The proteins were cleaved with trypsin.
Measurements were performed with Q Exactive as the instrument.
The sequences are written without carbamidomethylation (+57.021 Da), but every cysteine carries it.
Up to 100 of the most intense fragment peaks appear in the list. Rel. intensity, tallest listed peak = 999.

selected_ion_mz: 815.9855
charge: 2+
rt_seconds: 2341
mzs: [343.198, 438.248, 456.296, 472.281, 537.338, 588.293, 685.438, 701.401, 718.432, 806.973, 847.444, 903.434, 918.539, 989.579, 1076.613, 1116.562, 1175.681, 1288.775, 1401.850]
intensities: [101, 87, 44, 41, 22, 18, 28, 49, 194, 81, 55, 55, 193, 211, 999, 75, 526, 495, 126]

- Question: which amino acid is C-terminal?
  Arginine, R.

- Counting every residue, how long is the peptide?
  15 amino acid residues.

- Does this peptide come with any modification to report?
  Modifications to report: none.

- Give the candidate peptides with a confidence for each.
  1) QTILVSATVPFSVIR (0.99)

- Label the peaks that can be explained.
  718.43 [y6], 918.54 [y8], 989.58 [y9], 1076.61 [y10], 1175.68 [y11], 1288.78 [y12], 1401.85 [y13], 343.20 [b3], 456.30 [y4-H2O], 701.40 [y6-NH3], 537.34 [b5-H2O], 806.97 [precursor-H2O(2+)]

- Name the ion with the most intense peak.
  m/z 1076.613 is due to y10, that is, the last 10 residues (SATVPFSVIR), charge 1+.

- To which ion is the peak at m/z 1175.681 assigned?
  At m/z 1175.681: y11, corresponding to the last 11 residues (VSATVPFSVIR), charge 1+.

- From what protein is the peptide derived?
  DEAD-box ATP-dependent RNA helicase 47, mitochondrial (RH47, Q8W4E1), residues 314 to 328; the same sequence is also encoded elsewhere (other genes: 3).

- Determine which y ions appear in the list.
  y6, y8, y9, y10, y11, y12 and y13.